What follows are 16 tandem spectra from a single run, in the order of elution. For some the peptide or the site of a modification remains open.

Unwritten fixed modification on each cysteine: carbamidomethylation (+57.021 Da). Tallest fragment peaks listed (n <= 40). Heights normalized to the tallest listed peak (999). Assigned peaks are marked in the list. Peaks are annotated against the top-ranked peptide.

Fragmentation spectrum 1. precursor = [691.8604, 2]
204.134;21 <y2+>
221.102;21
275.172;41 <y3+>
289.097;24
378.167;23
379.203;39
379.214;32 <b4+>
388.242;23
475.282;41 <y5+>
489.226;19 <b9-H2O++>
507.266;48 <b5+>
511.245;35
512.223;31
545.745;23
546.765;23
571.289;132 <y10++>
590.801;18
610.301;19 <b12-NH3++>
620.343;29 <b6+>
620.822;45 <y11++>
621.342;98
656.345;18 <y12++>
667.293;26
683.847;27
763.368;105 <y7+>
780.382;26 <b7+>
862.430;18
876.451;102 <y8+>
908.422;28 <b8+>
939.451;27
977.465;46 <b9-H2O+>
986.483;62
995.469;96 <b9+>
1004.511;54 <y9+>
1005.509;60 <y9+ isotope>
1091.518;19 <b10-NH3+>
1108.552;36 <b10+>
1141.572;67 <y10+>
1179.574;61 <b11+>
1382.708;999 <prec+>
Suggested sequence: AAVHQLCQSLAGK
Certainty: 0.99
Other possibilities: nothing close
PTMs: only the fixed ones
Formula: C58H99N19O18S
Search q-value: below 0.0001

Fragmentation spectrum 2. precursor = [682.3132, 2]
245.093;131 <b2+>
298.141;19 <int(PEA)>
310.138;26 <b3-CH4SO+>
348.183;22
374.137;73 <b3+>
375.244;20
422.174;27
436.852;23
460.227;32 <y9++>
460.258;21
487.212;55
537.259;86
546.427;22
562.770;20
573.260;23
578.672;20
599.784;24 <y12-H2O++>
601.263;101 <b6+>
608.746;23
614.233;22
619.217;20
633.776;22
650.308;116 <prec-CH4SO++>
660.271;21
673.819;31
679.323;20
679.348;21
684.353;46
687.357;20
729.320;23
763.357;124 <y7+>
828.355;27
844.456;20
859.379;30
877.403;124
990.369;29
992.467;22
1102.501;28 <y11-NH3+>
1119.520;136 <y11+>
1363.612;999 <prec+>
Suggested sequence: M(+15.99)PEAVGTDPSTSR
Certainty: 0.80
Other possibilities: nothing close

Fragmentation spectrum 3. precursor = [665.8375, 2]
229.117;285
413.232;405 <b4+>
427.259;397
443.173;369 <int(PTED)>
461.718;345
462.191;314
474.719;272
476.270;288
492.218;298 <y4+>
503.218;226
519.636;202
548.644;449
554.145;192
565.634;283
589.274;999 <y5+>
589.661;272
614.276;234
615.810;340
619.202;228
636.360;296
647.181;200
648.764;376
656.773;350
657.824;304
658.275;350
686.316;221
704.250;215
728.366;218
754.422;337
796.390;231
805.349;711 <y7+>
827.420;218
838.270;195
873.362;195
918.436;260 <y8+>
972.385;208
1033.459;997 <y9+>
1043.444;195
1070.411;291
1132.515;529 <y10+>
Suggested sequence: VVVDLSEPTEDK
Certainty: 0.90
Other possibilities: nothing close
PTMs: none
Formula: C57H95N13O23
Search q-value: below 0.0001

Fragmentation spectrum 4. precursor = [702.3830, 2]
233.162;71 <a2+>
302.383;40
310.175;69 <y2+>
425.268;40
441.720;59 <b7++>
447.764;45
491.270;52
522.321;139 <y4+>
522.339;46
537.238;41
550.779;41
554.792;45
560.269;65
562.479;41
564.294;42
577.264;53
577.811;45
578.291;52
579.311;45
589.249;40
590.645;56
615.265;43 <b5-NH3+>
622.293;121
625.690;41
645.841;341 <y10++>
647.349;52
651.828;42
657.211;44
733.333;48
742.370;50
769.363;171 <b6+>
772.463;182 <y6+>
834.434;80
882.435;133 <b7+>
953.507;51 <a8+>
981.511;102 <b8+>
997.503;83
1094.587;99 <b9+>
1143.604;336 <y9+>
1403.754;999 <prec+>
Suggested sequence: LFNQEHLVIYK
Certainty: 0.99
Other possibilities: nothing close
PTMs: none
Formula: C67H102N16O17
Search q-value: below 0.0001

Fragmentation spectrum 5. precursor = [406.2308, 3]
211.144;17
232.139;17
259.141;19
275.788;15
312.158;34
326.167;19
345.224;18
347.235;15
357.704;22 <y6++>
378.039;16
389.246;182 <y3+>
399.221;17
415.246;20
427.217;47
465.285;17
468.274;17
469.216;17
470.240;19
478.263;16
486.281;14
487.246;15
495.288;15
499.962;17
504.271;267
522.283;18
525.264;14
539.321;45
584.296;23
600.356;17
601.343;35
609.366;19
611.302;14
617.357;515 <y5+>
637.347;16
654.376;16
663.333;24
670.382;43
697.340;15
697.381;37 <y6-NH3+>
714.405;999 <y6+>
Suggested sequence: LELFPVELEK
Certainty: 0.35
Other possibilities: nothing close

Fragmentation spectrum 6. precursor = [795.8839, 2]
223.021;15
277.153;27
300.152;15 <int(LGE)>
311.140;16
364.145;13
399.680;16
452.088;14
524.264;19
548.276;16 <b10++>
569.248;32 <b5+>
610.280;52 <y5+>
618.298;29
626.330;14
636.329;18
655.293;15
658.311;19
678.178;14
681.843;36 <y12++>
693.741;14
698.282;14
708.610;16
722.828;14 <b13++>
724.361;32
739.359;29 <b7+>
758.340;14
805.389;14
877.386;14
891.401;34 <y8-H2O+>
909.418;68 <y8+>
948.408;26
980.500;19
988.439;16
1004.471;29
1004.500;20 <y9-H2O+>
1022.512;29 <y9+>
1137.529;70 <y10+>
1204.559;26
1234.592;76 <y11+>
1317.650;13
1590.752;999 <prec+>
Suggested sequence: (+42.01)-ADKPDLGEINSFDK
Certainty: 0.99
Other possibilities: nothing close
PTMs: acetylation on the N-terminus
Formula: C69H107N17O26
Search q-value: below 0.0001

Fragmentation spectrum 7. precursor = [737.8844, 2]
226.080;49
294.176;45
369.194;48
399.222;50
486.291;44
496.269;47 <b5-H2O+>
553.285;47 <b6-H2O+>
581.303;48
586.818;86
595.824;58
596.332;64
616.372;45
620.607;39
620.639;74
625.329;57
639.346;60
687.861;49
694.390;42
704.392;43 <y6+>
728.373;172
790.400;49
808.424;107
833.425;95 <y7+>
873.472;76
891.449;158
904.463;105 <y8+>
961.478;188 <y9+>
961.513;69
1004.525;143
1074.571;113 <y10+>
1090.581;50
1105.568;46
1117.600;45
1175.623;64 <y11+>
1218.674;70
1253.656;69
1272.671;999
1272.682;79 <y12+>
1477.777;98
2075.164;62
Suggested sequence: TTPTLGAEELLSSR
Certainty: 0.99
Other possibilities: nothing close
PTMs: none
Formula: C62H107N17O24
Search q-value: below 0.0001

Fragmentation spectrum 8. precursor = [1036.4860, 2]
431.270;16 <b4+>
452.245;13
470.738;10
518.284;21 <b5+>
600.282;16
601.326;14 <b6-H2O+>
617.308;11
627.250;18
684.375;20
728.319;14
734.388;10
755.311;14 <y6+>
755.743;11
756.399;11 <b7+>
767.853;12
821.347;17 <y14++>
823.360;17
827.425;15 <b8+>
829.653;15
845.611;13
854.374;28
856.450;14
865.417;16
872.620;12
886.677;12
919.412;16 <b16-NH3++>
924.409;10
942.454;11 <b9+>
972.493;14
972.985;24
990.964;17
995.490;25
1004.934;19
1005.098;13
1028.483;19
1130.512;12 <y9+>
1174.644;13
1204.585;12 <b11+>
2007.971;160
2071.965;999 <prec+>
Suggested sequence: LLGFSTHADYVLEM(+15.99)NM(+15.99)AK
Certainty: 0.90
Other possibilities: nothing close
PTMs: oxidation on M14 and oxidation on M16
Formula: C91H142N22O29S2
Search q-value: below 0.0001

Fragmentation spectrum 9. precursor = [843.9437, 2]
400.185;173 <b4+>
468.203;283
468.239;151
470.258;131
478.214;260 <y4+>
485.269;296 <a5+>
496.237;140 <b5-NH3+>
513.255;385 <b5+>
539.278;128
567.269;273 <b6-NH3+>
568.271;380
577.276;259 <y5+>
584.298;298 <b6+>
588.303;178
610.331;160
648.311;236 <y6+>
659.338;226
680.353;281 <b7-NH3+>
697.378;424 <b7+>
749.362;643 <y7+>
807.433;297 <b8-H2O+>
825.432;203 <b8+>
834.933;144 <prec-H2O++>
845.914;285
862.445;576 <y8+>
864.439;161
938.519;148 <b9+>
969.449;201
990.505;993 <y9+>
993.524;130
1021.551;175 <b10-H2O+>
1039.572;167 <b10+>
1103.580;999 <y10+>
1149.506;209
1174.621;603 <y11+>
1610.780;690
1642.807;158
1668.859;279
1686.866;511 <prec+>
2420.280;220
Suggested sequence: VADNLAIQLTAVTDDK
Certainty: 0.99
Other possibilities: nothing close
PTMs: none
Formula: C72H123N19O27
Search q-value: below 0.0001

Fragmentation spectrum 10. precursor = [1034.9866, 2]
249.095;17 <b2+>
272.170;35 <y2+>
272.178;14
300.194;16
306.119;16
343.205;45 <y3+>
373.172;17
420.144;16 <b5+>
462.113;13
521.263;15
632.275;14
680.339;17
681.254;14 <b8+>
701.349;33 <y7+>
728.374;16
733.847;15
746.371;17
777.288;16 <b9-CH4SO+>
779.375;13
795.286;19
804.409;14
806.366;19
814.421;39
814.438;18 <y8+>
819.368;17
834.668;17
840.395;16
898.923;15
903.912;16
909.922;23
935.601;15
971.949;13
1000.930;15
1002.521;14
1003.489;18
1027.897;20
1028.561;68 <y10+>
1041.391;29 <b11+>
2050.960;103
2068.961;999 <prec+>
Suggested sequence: M(+15.99)TGGGFGGCTVTLLEASAAPR
Certainty: 0.90
Other possibilities: nothing close
PTMs: oxidation on M1
Formula: C86H141N25O30S2
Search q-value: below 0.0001

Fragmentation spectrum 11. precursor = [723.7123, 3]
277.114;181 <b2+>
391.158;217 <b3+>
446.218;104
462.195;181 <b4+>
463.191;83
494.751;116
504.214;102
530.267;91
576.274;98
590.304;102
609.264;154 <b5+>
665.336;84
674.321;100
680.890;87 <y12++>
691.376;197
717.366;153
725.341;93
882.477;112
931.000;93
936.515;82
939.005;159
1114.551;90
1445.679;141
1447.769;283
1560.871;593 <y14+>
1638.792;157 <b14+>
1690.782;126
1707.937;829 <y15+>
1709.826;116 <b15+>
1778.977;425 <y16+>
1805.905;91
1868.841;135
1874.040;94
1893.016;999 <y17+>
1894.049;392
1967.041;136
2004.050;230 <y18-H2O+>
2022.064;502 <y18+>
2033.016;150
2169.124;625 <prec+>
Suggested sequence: FENAFLSHVISQHQALLSK
Certainty: 0.90
Other possibilities: nothing close
PTMs: none
Formula: C99H153N27O28
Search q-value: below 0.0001

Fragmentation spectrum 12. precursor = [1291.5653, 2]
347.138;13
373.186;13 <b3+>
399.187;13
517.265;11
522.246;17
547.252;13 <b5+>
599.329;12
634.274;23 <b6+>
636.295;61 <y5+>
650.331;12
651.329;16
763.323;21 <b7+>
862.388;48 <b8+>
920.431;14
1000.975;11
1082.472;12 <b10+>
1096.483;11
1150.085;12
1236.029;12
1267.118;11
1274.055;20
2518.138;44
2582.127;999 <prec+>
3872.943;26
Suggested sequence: IMQSSSEVGYDAM(+15.99)LGDFVNM(+15.99)VEK
Certainty: 0.90
Other possibilities: nothing close
PTMs: oxidation on M13 and oxidation on M20
Formula: C109H172N26O40S3
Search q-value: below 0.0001

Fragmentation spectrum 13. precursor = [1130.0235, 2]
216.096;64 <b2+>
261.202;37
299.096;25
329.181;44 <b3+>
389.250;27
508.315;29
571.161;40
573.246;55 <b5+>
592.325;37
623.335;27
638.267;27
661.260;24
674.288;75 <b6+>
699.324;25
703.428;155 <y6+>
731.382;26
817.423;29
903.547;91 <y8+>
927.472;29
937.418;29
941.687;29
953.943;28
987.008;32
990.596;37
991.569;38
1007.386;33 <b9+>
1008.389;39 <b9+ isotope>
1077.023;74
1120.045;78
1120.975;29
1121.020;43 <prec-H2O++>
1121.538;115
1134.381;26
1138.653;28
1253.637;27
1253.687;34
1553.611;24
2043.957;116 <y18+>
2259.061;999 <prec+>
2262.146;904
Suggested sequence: SQIEDTDSMDFSSITLTQIK
Certainty: 0.90
Other possibilities: nothing close
PTMs: none
Formula: C95H155N23O38S
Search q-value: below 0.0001

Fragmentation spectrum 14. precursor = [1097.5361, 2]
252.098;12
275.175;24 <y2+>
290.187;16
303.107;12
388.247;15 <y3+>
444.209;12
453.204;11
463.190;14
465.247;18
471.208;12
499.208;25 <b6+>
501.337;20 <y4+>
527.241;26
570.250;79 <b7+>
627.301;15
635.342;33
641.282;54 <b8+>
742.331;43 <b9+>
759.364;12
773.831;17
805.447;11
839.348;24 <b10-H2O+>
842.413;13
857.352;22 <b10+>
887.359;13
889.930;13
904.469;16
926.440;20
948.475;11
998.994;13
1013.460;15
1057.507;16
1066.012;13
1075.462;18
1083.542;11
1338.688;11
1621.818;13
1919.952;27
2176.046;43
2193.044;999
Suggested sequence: DTGGPAAATDSDPNIYFLIQK
Certainty: 0.90
Other possibilities: nothing close
PTMs: none
Formula: C97H148N24O34
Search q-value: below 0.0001

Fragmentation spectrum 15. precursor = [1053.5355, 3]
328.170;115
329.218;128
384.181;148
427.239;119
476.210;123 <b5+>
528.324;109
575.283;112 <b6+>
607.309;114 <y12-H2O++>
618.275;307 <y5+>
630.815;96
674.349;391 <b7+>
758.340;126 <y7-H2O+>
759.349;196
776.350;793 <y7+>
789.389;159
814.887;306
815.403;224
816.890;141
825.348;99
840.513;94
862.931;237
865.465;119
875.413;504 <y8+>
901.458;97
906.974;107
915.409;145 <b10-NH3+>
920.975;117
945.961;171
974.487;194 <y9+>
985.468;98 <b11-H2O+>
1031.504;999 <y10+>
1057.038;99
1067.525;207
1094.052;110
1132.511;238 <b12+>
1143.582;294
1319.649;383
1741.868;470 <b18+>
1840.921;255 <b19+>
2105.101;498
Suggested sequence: SGLAM(+15.99)VVNGSAEPSAQLLVSSIGVVGTAEENR
Certainty: 0.90
Other possibilities: nothing close
PTMs: oxidation on M5
Formula: C132H224N38O49S
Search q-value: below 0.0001

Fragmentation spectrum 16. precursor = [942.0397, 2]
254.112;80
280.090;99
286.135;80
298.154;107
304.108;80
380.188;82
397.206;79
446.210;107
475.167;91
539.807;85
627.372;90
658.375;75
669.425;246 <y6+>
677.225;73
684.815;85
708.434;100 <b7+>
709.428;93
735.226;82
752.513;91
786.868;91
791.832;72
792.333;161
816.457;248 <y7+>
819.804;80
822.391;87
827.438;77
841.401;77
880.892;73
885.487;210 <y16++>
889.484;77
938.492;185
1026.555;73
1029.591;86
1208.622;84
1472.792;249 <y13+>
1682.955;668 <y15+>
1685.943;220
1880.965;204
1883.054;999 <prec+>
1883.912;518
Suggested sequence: LSPLPSLM(+15.99)VLM(+15.99)PLAQIK
Certainty: 0.90
Other possibilities: nothing close
PTMs: oxidation on M8 and oxidation on M11
Formula: C86H151N19O23S2
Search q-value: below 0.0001

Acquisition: Source species: Bos taurus. Experimental condition: strain: Holstein (donor dams); material: pooled embryos; setting: developed in vivo; time: blastocyst. The digesting enzyme was trypsin. Measured on timsTOF Pro.